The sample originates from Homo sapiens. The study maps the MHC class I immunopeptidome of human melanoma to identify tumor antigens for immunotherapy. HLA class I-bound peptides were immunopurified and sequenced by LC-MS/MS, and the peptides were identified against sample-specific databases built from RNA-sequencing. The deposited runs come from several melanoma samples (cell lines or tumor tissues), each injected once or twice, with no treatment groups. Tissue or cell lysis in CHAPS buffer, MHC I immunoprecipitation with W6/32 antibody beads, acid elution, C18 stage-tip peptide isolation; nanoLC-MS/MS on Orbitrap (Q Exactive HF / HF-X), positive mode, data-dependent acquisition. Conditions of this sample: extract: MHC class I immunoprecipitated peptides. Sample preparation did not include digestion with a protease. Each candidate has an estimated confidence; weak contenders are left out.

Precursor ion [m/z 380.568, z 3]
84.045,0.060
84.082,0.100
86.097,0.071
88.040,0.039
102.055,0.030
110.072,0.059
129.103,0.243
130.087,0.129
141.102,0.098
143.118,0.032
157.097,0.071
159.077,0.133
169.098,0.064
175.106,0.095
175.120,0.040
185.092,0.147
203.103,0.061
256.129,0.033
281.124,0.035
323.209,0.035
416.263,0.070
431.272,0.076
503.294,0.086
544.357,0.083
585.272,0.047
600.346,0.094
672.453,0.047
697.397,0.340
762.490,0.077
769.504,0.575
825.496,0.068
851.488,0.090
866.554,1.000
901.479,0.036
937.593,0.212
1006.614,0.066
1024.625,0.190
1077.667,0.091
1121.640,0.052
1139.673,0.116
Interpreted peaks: y8 (866.554), y7 (769.504), y9 (937.593), b2-H2O (185.092), imm K-NH3 (84.082), int(AP-CO) (141.102), a2 (175.106), y5 (544.357), y4 (431.272), imm L/I (86.097), int(AP) (169.098), b2 (203.103), y6 (672.453), y1 (175.120), int(PPK) (323.209), b3-H2O (256.129)
Call: TTAPPKIAKGR
Confidence: firm
Not ruled out: none
Modifications: none
Elemental formula: C50H90N16O14
Bond coverage: 7 of 10
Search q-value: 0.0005
Observed mass: 1138.682 Da
Residues whose order the peaks leave open: A8-G10
Probably mixed in: DAKKPPSGIAR (3+, m/z 380.56): y4 (416.263), y5 (503.294), y6 (600.346), y7 (697.397), y8 (825.496), y10 (1024.625)